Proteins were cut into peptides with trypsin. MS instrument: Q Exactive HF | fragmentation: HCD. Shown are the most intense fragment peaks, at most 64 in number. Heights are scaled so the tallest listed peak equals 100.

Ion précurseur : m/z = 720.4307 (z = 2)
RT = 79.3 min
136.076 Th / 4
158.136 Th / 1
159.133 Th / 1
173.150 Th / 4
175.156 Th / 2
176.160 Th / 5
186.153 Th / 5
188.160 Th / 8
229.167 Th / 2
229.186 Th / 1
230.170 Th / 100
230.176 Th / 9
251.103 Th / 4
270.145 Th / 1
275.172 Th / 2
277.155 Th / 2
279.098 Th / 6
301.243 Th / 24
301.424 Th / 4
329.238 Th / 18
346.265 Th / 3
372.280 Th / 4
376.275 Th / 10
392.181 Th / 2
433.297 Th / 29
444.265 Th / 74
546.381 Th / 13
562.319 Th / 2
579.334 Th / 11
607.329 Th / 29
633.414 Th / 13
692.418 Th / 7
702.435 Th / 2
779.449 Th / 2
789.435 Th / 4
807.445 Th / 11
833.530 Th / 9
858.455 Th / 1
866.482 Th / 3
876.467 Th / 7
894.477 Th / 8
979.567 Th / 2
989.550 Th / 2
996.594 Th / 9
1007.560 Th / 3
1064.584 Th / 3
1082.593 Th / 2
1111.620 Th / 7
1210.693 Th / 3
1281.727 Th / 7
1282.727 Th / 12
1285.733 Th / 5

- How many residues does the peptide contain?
  Its length is 9 residues.

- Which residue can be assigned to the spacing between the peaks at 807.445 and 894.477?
  Gap 87.032: serine (S), residue mass 87.032.

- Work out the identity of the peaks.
  y1 +K[TMT6plex] (376.275), y2 +G (433.297), y3 +L (546.381), y4 +S (633.414), y6 +LS (833.530), y7 +Y (996.594), y8 +D (1111.620), b1 +[TMT6plex]-V (329.238), b2 +D (444.265), b3 +Y (607.329), b5 +LS (807.445), b6 +S (894.477), b7 +L (1007.560), b8 +G (1064.584), y5-H2O (702.435), y7-NH3 (979.567), b5-H2O (789.435), b6-H2O (876.467), b7-H2O (989.550), a1 (301.243), a3 (579.334), a5 (779.449), a6 (866.482), DY-CO internal (251.103), YL internal (277.155), DY internal (279.098), DYL internal (392.181), Imm-Y (136.076), cleaved tag (230.170)

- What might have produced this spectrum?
  [TMT6plex]-VDYLSSLGK[TMT6plex] [confident]

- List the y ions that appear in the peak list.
  y1, y2, y3, y4, y6, y7 and y8.

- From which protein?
  Flotillin-2 (Flot2, Q60634), residues 161 to 169.

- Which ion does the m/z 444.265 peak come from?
  The signal at m/z 444.265 corresponds to b2, namely the first 2 residues (VD), charge 1+.